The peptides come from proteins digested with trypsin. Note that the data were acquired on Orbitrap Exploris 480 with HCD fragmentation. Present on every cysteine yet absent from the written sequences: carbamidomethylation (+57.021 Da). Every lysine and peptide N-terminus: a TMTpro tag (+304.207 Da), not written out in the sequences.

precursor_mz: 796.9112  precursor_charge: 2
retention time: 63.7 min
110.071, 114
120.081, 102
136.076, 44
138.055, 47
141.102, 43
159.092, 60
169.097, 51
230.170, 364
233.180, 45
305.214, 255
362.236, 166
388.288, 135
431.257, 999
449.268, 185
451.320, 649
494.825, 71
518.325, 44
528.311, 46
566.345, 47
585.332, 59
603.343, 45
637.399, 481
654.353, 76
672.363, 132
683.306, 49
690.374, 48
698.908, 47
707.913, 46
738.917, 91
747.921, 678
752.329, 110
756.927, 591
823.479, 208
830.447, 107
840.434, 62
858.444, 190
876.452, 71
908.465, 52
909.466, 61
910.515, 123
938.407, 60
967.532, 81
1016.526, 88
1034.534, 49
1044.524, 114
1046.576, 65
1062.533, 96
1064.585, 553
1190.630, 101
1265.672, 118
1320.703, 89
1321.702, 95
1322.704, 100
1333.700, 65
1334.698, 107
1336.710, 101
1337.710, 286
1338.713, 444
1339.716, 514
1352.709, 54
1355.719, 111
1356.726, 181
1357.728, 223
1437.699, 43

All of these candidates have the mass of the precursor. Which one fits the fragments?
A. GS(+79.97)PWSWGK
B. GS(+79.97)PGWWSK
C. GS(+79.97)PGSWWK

Answer: C
Matched b and y ions: 4 for A, 6 for B and 8 for C.

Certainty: 0.99
Annotated peaks: 159.092 immonium W, 305.214 cleaved tag, 362.236 b1, 431.257 b2-H3PO4, 451.320 y1, 528.311 b3-H3PO4, 585.332 b4-H3PO4, 637.399 y2, 672.363 b5-H3PO4, 683.306 b4, 747.921 prec-H3PO4(2+), 752.329 b5-H2O, 823.479 y3, 858.444 b6-H3PO4, 910.515 y4, 938.407 b6-H2O, 967.532 y5, 1044.524 b7-H3PO4, 1046.576 y6-H2O, 1064.585 y6